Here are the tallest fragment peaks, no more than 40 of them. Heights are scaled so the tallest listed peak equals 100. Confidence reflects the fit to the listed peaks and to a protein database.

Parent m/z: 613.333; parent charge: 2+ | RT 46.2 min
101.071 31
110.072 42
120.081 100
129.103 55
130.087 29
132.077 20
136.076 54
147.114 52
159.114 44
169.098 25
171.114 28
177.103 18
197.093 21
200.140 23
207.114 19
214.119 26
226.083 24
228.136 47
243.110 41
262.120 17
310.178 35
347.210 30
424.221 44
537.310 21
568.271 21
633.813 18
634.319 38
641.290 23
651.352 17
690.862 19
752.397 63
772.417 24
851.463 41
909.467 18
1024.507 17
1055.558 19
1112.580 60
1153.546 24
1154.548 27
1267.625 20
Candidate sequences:
1. IGGFVTNLNYK (confident, 99%)
Mods: none | Chemical formula: C57H88N14O16 | Calculated monoisotopic mass: 1224.6503 Da | Backbone bonds with an ion: 10 of 10 | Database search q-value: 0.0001
Matched peaks: 147.114 [y1+], 310.178 [y2+], 424.221 [y3+], 537.310 [y4+], 651.352 [y5+], 752.397 [y6+], 851.463 [y7+], 1055.558 [y9+], 1112.580 [y10+], 171.114 [b2+], 228.136 [b3+], 129.103 [y1-H2O+], 130.087 [y1-NH3+], 634.319 [y5-NH3+], 200.140 [a3+], 262.120 [internal GGF], 120.081 [imm(F)], 136.076 [imm(Y)]

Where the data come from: Biological source: Saccharomyces cerevisiae. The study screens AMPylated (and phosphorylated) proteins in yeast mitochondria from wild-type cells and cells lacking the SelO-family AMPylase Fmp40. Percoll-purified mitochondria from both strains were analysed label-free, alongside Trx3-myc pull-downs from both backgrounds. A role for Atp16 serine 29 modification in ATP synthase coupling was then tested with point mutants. Recorded for this sample: material: mitochondria; method: Orbitrap Exploris 480, DDA positive mode. Enzyme: trypsin.